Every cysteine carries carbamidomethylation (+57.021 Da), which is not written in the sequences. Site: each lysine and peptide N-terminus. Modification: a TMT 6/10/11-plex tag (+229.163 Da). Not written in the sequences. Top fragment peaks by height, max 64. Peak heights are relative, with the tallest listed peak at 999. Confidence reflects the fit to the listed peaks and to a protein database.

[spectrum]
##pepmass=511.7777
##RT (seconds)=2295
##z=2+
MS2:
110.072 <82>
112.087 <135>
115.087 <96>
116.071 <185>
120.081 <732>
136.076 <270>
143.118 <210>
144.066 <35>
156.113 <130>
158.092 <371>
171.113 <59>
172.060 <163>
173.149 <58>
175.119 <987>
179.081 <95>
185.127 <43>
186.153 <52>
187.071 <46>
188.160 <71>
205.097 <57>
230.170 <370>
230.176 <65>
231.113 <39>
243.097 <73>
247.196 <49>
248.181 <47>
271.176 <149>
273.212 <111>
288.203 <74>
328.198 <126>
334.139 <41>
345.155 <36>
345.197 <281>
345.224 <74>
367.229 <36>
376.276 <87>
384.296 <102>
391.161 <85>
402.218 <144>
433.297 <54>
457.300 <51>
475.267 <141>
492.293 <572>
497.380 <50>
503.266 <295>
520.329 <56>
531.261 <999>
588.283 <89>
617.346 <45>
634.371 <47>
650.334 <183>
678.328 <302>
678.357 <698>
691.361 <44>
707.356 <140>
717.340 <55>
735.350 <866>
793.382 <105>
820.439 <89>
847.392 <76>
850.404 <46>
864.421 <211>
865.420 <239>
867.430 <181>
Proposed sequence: DGEFGIR - near certain
Precursor mass error: +1.3 ppm; Cleavages seen: 6 of 6; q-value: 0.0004; Protein match: Xaa-Pro aminopeptidase 2 (XPNPEP2, O43895); Location: 561-567; Organism: Homo sapiens; Precursor neutral mass: 1021.541 Da; Stretches of unproven order: none
Interpreted peaks:
175.12,y1+
288.20,y2+
345.22,y3+
492.29,y4+
678.36,y6+
345.20,b1+
402.22,b2+
531.26,b3+
678.33,b4+
735.35,b5+
158.09,y1-NH3+
271.18,y2-NH3+
328.20,y3-NH3+
475.27,y4-NH3+
717.34,b5-H2O+
650.33,a4+
707.36,a5+
503.27,precursor-NH3++
143.12,int GI-CO
171.11,int GI
187.07,int GE
205.10,int FG
334.14,int GEF
391.16,int GEFG
112.09,R-NH3 immonium
120.08,F immonium
230.17,cleaved tag

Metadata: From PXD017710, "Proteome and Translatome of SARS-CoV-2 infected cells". Organism: Homo sapiens. Sample details: run type: fraction series; material: cells; fraction: 2. Enzymatic digestion was performed using trypsin. The mass spectrometer used was Q Exactive HF, with HCD as the fragmentation method.